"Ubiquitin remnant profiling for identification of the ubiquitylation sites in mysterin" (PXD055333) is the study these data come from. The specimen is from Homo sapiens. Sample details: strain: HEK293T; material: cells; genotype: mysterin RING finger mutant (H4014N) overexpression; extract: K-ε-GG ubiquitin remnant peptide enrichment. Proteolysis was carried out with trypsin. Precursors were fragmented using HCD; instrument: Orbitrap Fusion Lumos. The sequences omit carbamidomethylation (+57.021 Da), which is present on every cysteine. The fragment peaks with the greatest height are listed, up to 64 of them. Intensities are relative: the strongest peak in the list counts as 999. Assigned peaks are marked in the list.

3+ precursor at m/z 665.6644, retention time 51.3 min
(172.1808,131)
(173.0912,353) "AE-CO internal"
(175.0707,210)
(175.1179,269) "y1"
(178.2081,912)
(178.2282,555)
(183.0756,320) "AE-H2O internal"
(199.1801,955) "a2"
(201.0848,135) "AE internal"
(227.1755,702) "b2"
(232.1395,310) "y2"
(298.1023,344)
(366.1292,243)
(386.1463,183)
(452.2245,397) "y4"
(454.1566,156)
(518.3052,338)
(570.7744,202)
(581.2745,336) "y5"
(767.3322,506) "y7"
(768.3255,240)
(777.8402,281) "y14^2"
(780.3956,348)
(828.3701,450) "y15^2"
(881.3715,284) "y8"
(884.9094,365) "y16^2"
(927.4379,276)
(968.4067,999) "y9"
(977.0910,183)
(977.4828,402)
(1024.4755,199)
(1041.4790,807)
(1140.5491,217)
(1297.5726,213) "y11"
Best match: LILTGAESK(gg)SNGEEGYGR
ID confidence: 99%
Mods: a diglycine remnant of ubiquitin on K9
Molecular formula: C83H135N25O32
Calculated monoisotopic mass: 1993.9705 Da
Precursor error: +0.4 ppm
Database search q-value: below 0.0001
From protein: Anaphase-promoting complex subunit 5 (ANAPC5, Q9UJX4)
Location: 281-298
Order not fixed by the main ion series: G5-E7, S8-K9, G12-E13, G15-Y16